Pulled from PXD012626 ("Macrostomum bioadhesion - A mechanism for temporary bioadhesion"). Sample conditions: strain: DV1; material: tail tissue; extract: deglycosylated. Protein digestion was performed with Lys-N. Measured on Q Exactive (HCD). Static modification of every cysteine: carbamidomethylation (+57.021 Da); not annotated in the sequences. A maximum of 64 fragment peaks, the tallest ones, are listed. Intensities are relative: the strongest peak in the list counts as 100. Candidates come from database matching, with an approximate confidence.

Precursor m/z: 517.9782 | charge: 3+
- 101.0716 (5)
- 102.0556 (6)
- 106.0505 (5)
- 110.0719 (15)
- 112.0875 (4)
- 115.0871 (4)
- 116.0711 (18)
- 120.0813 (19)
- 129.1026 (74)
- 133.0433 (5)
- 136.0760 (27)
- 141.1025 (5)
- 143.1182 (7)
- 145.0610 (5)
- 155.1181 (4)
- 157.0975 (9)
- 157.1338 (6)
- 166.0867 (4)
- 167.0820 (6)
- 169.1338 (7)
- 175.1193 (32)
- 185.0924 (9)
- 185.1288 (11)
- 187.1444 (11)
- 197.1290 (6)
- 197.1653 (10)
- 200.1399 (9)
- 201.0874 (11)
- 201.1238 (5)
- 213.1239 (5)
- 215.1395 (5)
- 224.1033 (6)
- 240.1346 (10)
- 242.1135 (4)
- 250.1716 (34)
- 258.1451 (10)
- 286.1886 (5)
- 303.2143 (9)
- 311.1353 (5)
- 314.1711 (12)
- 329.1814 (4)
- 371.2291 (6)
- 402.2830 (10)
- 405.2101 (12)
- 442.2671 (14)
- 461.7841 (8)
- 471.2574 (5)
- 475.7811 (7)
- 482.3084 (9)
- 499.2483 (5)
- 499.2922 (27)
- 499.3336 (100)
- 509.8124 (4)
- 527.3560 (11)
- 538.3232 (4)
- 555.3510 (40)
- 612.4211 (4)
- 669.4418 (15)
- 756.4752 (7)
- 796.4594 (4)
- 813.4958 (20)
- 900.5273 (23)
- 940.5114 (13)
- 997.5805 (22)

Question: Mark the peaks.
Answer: 499.3336: y4 | 555.3510: b5 | 250.1716: y4++ | 175.1193: y1 | 499.2922: y10++ | 900.5273: y9 | 997.5805: y10 | 813.4958: y8 | 669.4418: y6 | 442.2671: b4 | 940.5114: b10 | 314.1711: EAL internal | 185.1288: AL internal | 201.0874: EA internal | 527.3560: a5 | 402.2830: y3 | 240.1346: b2-H2O | 258.1451: b2 | 185.0924: PS internal | 482.3084: y4-NH3 | 303.2143: y2 | 157.0975: PS-CO internal | 756.4752: y7 | 169.1338: PV-CO internal | 224.1033: PSG-H2O internal | 157.1338: AL-CO internal | 167.0820: PS-H2O internal | 102.0556: Imm-E | 197.1290: PV internal | 145.0610: SG internal | 286.1886: y2-NH3 | 499.2483: PSGSGL internal | 213.1239: b4-NH3++ | 612.4211: y5 | 538.3232: b5-NH3 | 796.4594: b8 | 112.0875: Imm-R-NH3 | 329.1814: b3 | 242.1135: PSG internal

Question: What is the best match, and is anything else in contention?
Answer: KEALLPSGSGLPVKR
Probability: 0.99
Other contenders: none

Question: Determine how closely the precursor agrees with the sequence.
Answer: The calculated m/z comes out at 517.9788, for an error of -1.1 ppm.

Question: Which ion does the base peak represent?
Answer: m/z 499.3336 is due to y4, that is, the last 4 residues (PVKR), charge 1+.

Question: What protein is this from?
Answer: Adhesion protein 2 (A0A411ACY6), residues 7371 to 7385 (not unique: other genes encoding it, 7).